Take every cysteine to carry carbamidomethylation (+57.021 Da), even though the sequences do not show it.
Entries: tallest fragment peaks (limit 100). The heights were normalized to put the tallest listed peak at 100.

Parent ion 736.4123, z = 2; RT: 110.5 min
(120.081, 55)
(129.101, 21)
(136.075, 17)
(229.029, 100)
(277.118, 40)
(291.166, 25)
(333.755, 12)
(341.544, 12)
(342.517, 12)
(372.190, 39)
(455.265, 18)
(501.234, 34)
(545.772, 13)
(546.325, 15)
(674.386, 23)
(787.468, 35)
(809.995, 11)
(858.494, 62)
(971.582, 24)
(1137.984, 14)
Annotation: 858.494 = y9 | 120.081 = F immonium | 277.118 = int(FE) | 372.190 = b3 | 787.468 = y8 | 501.234 = b4 | 291.166 = y3 | 971.582 = y10 | 674.386 = y7 | 129.101 = y1-H2O | 546.325 = y6
ID: (pyro)-QLFEIAIQAAIGSK [secure]
Modified residues: cyclisation to pyroglutamate on the N-terminus
Theoretical neutral mass: 1470.8082 Da
Intensity explained: 64%
From protein: Translation factor GUF1, mitochondrial (GUF1, Q8N442)
Protein's organism: Homo sapiens
Precursor neutral mass: 1470.810 Da
Order taken from the database: Q1-F3, A9-I11, G12-K14

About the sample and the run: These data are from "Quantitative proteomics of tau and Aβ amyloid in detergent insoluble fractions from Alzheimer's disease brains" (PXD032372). This sample is of Homo sapiens origin. Experimental condition: material: frontal cortex; clinical group: Alzheimer's disease. Digest: trypsin. Recorded with HCD fragmentation (instrument: Orbitrap Eclipse).